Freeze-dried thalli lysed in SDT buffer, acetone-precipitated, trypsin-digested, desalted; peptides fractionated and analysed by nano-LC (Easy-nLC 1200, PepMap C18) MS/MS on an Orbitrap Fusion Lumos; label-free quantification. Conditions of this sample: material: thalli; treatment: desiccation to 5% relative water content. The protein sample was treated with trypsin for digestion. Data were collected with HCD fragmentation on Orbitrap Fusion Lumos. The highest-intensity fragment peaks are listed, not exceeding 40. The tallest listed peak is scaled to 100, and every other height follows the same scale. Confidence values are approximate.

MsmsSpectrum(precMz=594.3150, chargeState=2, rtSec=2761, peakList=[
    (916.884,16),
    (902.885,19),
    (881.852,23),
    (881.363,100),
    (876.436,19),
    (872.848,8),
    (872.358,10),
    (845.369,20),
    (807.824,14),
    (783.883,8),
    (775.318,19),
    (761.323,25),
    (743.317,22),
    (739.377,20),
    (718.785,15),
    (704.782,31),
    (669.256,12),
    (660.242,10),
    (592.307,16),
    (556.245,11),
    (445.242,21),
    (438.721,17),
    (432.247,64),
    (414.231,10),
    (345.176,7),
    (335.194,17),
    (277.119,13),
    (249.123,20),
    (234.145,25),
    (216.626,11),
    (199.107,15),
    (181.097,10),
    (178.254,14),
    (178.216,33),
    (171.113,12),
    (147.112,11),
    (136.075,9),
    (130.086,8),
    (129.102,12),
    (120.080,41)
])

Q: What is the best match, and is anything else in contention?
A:
- PTIHFFPSGGK	99%

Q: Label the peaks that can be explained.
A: [(120.080, "F immonium"), (129.102, "y1-H2O"), (130.086, "y1-NH3"), (147.112, "y1"), (171.113, "a2"), (181.097, "b2-H2O"), (199.107, "b2"), (438.721, "y8^2"), (445.242, "y5"), (592.307, "y6"), (739.377, "y7"), (876.436, "y8")]

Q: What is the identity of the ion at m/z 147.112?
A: m/z 147.112: y1, the last residue (K), charge 1+.